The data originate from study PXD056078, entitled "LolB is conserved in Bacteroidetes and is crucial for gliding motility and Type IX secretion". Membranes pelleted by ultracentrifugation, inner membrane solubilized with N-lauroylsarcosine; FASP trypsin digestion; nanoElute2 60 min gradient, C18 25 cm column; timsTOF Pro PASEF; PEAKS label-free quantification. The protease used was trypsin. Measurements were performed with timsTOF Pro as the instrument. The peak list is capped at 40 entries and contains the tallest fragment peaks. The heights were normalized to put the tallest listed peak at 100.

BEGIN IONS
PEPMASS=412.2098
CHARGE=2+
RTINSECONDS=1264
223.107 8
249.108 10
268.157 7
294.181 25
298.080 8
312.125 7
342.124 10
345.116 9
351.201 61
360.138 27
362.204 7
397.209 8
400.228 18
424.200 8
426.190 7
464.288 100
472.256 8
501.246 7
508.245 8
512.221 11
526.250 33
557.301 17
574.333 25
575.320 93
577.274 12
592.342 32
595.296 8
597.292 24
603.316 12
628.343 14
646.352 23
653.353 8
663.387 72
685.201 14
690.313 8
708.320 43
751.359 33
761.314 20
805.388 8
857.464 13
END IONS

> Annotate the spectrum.
294.181  y2
342.124  b3-H2O
351.201  y3
360.138  b3
464.288  y4
512.221  b5-H2O
575.320  y5-NH3
592.342  y5
646.352  y6-NH3
663.387  y6

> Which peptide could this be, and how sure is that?
C[Carbamidomethyl]AQLGFK 99%